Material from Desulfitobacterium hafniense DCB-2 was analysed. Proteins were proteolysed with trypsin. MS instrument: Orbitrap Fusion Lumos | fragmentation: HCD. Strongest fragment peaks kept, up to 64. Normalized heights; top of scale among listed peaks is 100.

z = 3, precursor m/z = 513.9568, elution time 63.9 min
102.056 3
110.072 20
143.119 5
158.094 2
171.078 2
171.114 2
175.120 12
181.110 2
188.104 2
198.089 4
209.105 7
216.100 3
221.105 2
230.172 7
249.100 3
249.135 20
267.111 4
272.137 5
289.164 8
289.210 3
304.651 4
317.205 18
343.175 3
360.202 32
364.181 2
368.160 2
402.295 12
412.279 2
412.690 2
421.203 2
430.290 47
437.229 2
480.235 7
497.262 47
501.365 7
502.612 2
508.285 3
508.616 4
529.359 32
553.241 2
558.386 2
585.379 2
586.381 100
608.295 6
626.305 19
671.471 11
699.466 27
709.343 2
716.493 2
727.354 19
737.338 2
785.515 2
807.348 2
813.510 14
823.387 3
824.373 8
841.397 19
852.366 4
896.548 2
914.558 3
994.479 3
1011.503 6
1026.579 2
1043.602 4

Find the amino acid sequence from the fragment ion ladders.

The precursor is at m/z 513.9568, its charge is 3+, and its neutral mass is 1538.849 Da.

y ladder as read from the C-terminus, with water plus a proton (19.018) as the base:
y1 175.120: +156.102 = R
y2 289.164: +114.044 = N
y3 360.202: +71.038 = A
y4 497.262: +137.060 = H
y5 626.305: +129.043 = E
y6 727.354: +101.049 = T
y7 841.397: +114.043 = N
y9 1011.503: +170.106 = a gap consistent with A + V, or G + L/I
What is left from the last y ion to MH+: 528.35 = a stretch of undetermined residues

From the N-terminus, the b series, with one proton (1.007) as its origin:
b1 317.205: +316.198 = S with the terminal +229.16
b2 430.290: +113.085 = L/I
b3 529.359: +99.069 = V
b4 586.381: +57.022 = G
b5 699.466: +113.085 = L/I
b6 813.510: +114.044 = N
b7 914.558: +101.048 = T
b8 1043.602: +129.044 = E

The matched peptide is (tmt)-SLVGLNTEHANR, calculated mass 1538.837 Da. The steps do not tell L from I, so the letters chosen there are not shown by the ladders.

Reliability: 99%
Fragment matches: 102.056 = imm(E), 110.072 = imm(H), 143.119 = internal-GL-CO, 158.094 = y1-NH3, 171.114 = internal-GL, 175.120 = y1, 181.110 = internal-HA-CO, 188.104 = internal-NT-CO, 198.089 = internal-NT-H2O, 209.105 = internal-HA, 216.100 = internal-NT, 230.172 = tag ion, 249.100 = internal-EH-H2O, 249.135 = y4++, 267.111 = internal-EH, 272.137 = y2-NH3, 289.164 = y2, 289.210 = a1, 304.651 = y5-H2O++, 317.205 = b1, 343.175 = y3-NH3, 360.202 = y3, 364.181 = y6++, 368.160 = internal-TEH, 402.295 = a2, 412.279 = b2-H2O, 412.690 = y7-NH3++, 421.203 = y7++, 430.290 = b2, 480.235 = y4-NH3, 497.262 = y4, 501.365 = a3, 508.285 = precursor-NH3+++, 508.616 = precursor-NH3+++ isotope, 529.359 = b3, 558.386 = a4, 586.381 = b4, 608.295 = y5-H2O, 626.305 = y5, 671.471 = a5, 699.466 = b5, 709.343 = y6-H2O, 727.354 = y6, 785.515 = a6, 813.510 = b6, 823.387 = y7-H2O, 824.373 = y7-NH3, 841.397 = y7, 896.548 = b7-H2O, 914.558 = b7, 994.479 = y9-NH3, 1011.503 = y9, 1026.579 = b8-NH3, 1043.602 = b8